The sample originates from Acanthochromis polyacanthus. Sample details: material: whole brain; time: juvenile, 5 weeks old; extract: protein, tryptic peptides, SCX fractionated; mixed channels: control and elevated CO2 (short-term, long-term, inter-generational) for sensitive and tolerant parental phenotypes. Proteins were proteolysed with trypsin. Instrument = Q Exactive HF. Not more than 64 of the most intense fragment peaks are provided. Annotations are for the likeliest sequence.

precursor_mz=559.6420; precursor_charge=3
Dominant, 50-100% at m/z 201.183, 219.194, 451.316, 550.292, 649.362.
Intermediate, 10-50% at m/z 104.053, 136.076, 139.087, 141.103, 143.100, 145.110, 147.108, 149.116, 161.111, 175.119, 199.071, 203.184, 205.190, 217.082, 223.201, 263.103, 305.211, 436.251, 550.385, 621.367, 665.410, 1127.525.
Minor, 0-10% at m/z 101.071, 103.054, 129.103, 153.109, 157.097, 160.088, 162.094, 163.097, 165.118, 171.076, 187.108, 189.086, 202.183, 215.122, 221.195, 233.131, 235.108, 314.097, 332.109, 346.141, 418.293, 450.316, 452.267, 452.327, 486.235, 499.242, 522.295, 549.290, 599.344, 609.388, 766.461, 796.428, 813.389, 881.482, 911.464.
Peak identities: 451.316 y1 +K(itraq8) | 550.385 y2 +V | 665.410 y3 +D | 766.461 y4 +T | 881.482 y5 +D | 436.251 b1 +(itraq8)-M | 550.292 b2 +N | 649.362 b3 +V | 796.428 b4 +F | 911.464 b5 +D | 1127.525 b7 +TD | 522.295 a2 | 621.367 a3 | 314.097 int. DTD-18 | 332.109 int. DTD | 104.053 imm(M) | 305.211 whole tag
Proposed sequence: (itraq8)-MNVFDTDVK(itraq8)
Confidence: secure, 99%
Monoisotopic mass: 1675.9065 Da | Precursor mass error: -1.4 ppm | Bond coverage: 8 of 8 | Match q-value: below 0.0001 | Neutral mass: 1675.904 Da